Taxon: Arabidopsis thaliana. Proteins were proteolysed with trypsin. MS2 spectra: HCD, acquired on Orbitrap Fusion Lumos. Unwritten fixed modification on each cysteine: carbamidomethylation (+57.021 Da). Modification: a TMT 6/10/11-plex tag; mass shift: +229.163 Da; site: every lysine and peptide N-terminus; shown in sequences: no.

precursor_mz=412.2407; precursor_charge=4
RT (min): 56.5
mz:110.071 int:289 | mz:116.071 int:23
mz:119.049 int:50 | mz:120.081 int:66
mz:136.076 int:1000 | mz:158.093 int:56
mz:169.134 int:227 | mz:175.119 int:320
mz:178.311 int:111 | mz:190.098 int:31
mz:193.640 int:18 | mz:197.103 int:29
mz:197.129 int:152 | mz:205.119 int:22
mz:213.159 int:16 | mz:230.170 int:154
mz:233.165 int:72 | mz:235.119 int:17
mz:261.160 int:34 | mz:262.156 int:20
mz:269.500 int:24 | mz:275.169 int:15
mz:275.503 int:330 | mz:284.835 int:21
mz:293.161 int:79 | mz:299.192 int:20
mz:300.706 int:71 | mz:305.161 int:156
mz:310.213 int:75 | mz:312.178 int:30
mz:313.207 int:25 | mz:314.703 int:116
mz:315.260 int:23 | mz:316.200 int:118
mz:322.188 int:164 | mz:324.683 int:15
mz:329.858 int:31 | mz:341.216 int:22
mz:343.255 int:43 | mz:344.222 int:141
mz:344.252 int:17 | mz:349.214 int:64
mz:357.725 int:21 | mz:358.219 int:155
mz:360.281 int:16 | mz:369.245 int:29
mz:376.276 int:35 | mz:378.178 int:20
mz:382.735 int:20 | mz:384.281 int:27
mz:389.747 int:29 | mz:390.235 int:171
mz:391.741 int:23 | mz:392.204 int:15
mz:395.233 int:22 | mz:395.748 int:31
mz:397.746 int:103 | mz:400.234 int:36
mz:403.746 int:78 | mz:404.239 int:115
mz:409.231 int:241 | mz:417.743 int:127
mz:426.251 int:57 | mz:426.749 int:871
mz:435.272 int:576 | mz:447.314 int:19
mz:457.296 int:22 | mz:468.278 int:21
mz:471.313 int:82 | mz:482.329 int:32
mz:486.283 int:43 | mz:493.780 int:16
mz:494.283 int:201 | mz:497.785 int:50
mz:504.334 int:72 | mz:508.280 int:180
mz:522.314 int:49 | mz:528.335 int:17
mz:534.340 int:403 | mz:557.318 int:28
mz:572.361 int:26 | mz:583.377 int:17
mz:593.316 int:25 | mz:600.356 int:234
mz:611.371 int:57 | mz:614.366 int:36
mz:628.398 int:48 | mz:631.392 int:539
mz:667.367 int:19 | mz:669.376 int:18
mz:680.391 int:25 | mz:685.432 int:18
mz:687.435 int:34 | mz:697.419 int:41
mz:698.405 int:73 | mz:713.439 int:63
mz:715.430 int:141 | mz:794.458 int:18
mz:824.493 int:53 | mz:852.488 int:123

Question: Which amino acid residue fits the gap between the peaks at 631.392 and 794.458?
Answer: The interval measures 163.066 and matches tyrosine (Y), residue mass 163.063.

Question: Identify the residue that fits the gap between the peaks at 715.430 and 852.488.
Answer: The difference is 137.058, which corresponds to histidine (H), residue mass 137.059.

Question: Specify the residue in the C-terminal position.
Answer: Arginine (R).

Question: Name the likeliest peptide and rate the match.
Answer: RLESHYPVLFR
Posterior probability: 99%

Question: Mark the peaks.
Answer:
136.076: imm(Y)
426.749: b5++
435.272: y3
631.392: y5
534.340: y4
175.119: y1
110.071: imm(H)
169.134: internal PV-CO
508.280: b6++
322.188: y2
305.161: y2-NH3
358.219: b4++
230.170: tag ion
197.129: internal PV
715.430: b4
417.743: b5-H2O++
852.488: b5
316.200: y5++
314.703: b3++
310.213: internal PVL
698.405: b4-NH3
233.165: internal LF-CO
120.081: imm(F)
349.214: b4-H2O++
611.371: b3-NH3
158.093: y1-NH3
824.493: a5
628.398: b3
697.419: b4-H2O
614.366: y5-NH3
687.435: a4
261.160: internal LF
482.329: b2-NH3
284.835: b5+++
794.458: y6
193.640: b1++
213.159: internal VL
Probable second peptide in the scan: IQEILPHR/3 at m/z 412.25, with y2 312.178, y3 409.231, b2 471.313, y4 522.314, b3 600.356, b4 713.439